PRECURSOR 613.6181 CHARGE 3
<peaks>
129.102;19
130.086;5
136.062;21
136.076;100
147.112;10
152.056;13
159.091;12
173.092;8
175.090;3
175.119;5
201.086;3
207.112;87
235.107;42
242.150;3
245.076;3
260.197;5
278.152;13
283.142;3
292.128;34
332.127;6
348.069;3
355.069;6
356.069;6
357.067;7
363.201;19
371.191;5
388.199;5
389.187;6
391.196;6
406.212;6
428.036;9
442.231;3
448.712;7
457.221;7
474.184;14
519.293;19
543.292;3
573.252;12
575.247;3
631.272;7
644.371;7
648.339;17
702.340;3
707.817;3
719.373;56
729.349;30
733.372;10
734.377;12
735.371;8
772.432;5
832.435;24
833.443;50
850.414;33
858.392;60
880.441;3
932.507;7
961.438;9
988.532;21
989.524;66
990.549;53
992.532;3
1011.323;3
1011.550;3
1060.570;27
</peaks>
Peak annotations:
y1-H2O: 129.10
y1-NH3: 130.09
y1: 147.11
b2: 173.09
y2: 278.15
MAE internal: 332.13
ELQ internal: 371.19
y3-H2O: 388.20
y3-NH3: 389.19
y3: 406.21
AELQ internal: 442.23
y4: 519.29
b5: 543.29
y5: 648.34
y6-NH3: 702.34
y6: 719.37
b7: 729.35
y7: 850.41
b8: 858.39
Top candidate: ATDRVADEMMAELQMK
Confidence: very strong
Modified residues: none; Explained intensity: 29%; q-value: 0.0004; Order not shown by the fragments: A1-T2, D3-V5, A6-D7

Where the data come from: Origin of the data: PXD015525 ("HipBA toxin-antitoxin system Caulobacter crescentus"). Sample source (organism): Caulobacter vibrioides NA1000. The sample: strain: NA1000; material: cells; genotype: wild type; time: exponential phase; medium: PYE; extract: SCX fraction, IMAC phosphopeptide enrichment. Digestion was done with trypsin. Fragmentation was carried out by HCD, with Q Exactive as the instrument.